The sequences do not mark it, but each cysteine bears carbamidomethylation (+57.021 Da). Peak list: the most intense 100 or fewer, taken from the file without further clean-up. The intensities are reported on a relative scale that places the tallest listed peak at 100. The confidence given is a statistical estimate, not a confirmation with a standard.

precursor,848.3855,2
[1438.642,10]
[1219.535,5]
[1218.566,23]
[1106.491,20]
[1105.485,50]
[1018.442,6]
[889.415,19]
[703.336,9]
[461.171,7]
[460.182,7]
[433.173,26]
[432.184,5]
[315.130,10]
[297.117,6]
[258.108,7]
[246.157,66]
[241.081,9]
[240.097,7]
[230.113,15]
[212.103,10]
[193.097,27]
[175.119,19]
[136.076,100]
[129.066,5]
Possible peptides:
1. QEGYISEWNVEDAR: secure, 99%
Mods: none | Chemical formula: C73H106N20O27 | Backbone bonds with an ion: 8 of 13 | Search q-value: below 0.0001 | Observed mass: 1694.756 Da | Order taken from the database: Q1-E2, S6-E7, N9-D12
Fragment annotation: 136.076 imm. Y, 246.157 y2, 1105.485 y9, 1218.566 y10, 1106.491 y9 isotope, 175.119 y1, 889.415 y7, 230.113 a2, 315.130 b3, 1438.642 y12, 703.336 y6, 241.081 b2-NH3, 240.097 b2-H2O, 460.182 b4-H2O, 258.108 b2, 461.171 b4-NH3, 297.117 b3-H2O

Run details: This one is from Microbacterium sp. LEw-1055. Conditions of this sample: strain: Viu22. Peptides were produced with trypsin as the protease. The instrument in this experiment was Q Exactive HF.